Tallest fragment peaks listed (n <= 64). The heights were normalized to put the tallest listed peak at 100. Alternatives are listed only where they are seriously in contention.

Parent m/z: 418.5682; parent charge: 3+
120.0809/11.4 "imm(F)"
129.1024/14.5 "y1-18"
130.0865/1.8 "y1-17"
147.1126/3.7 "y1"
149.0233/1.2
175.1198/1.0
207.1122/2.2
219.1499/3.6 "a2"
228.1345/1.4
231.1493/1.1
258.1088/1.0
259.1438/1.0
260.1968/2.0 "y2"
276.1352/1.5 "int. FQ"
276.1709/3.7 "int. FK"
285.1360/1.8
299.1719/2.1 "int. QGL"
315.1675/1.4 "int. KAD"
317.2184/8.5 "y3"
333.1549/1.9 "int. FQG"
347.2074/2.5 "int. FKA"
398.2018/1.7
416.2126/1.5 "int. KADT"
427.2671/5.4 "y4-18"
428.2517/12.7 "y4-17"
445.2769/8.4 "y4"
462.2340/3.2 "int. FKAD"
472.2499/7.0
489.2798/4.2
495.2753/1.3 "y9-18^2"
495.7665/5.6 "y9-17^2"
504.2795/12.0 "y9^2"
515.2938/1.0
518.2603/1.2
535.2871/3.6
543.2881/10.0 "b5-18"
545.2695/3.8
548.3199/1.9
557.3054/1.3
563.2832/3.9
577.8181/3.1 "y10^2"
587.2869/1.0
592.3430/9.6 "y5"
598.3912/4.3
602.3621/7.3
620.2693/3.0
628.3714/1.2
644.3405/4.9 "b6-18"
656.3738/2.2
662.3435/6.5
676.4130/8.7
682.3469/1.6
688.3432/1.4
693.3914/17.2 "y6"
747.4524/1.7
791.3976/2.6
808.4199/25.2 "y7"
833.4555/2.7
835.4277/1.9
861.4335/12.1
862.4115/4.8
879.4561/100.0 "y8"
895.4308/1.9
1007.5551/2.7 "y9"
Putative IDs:
#1 VFKADTFQGLK (confidence 0.99)
PTMs: none
Formula: C59H92N14O16
Calculated monoisotopic mass: 1252.6816 Da
Backbone bonds with an ion: 10 of 10
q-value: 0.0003
Species: Mus musculus
Precursor neutral mass: 1252.683 Da
Peptide ends: one end was not made by the enzyme
Stretches of unproven order: none

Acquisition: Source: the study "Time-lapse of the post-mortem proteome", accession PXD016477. The biological source of the sample is Mus musculus. The digestion used trypsin. Run on Q Exactive.